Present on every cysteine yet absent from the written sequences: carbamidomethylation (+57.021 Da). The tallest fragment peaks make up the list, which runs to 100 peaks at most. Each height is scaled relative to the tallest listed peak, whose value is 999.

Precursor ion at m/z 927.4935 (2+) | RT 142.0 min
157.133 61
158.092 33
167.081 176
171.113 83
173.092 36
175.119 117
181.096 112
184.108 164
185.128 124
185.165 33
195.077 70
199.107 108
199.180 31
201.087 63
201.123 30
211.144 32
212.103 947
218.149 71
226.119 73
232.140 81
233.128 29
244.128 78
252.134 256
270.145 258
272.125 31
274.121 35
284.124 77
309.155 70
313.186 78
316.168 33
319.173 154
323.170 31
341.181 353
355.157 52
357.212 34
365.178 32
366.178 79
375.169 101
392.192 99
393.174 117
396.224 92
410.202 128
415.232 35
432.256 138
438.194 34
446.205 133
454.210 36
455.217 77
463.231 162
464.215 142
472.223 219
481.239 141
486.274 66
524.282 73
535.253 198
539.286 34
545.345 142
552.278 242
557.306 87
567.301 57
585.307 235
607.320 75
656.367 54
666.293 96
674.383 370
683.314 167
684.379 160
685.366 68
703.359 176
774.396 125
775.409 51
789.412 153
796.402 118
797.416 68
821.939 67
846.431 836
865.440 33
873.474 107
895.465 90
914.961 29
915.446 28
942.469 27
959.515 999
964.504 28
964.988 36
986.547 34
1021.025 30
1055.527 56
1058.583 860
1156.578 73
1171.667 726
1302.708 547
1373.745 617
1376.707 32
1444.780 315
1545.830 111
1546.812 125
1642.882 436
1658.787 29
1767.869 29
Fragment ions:
- 175.119: y1 +R
- 232.140: y2 +G
- 319.173: y3 +S
- 432.256: y4 +L
- 545.345: y5 +I
- 674.383: y6 +E
- 789.412: y7 +D
- 846.431: y8 +G
- 959.515: y9 +I
- 1058.583: y10 +V
- 1171.667: y11 +L
- 1302.708: y12 +M
- 1373.745: y13 +A
- 1444.780: y14 +A
- 1545.830: y15 +T
- 1642.882: y16 +P
- 821.939: y16^2
- 212.103: b2 +PN
- 309.155: b3 +P
- 410.202: b4 +T
- 481.239: b5 +A
- 552.278: b6 +A
- 683.314: b7 +M
- 796.402: b8 +L
- 895.465: b9 +V
- 158.092: y1-NH3
- 415.232: y4-NH3
- 656.367: y6-H2O
- 195.077: b2-NH3
- 392.192: b4-H2O
- 393.174: b4-NH3
- 463.231: b5-H2O
- 464.215: b5-NH3
- 535.253: b6-NH3
- 666.293: b7-NH3
- 184.108: a2
- 524.282: a6
- 171.113: int IG
- 173.092: int TA
- 181.096: int PT-H2O
- 199.107: int PT
- 201.123: int LS
- 226.119: int TAA-H2O
- 244.128: int TAA
- 252.134: int PTA-H2O
- 270.145: int PTA
- 274.121: int AAM
- 316.168: int AML
- 341.181: int PTAA
- 375.169: int TAAM
- 472.223: int PTAAM
- 585.307: int PTAAML
Peptide matches:
1. PNPTAAMLVIGDEILSGR (confidence 98%)
Modifications: none; Chemical formula: C80H136N22O26S; Precursor error: +0.4 ppm; Explained intensity: 79%; Neutral mass: 1852.972 Da; Order not fixed by the main ion series: P1-N2

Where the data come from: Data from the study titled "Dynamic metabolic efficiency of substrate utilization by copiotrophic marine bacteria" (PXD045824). Species in the dataset: Alteromonas macleodii and Ruegeria pomeroyi DSS-3. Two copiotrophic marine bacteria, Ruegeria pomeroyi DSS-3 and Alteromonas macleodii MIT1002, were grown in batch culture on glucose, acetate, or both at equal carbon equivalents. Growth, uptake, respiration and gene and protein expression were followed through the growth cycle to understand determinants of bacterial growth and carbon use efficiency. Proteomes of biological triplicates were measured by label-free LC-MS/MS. Sample conditions: strain: DSS-3; material: cells; medium: acetate. Proteins were subjected to digestion with trypsin. MS/MS acquired on Orbitrap Fusion.